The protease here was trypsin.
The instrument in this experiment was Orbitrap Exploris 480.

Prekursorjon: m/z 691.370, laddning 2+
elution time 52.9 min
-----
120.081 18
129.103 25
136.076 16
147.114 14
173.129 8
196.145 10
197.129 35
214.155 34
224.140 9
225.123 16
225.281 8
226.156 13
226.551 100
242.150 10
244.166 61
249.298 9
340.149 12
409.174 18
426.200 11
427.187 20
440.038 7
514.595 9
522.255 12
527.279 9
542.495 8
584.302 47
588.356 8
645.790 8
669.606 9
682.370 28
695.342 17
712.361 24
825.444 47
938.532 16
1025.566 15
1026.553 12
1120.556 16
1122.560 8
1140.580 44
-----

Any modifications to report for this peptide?
Negative.

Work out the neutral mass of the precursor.
That works out to 1380.725 Da: (m/z − 1.00728) × 2.

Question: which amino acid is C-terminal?
Residue: lysine (K).

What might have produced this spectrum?
QLDSILQGGPEPK 99%

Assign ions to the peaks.
y1-H2O = 129.103, y1 = 147.114, a2 = 214.155, b2-H2O = 224.140, b2-NH3 = 225.123, y2-H2O = 226.156, b2 = 242.150, y2 = 244.166, b3-NH3 = 340.149, b4-H2O = 426.200, b4-NH3 = 427.187, y5 = 527.279, y6 = 584.302, p-H2O++ = 682.370, y7-NH3 = 695.342, y7 = 712.361, y8 = 825.444, y9 = 938.532, y10 = 1025.566, b11-H2O = 1120.556, y11 = 1140.580

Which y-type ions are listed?
y1, y2, y5, y6, y7, y8, y9, y10 and y11.

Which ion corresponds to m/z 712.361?
The signal at m/z 712.361 is annotated y7: the last 7 residues (QGGPEPK), charge 1+.

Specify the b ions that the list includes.
b2.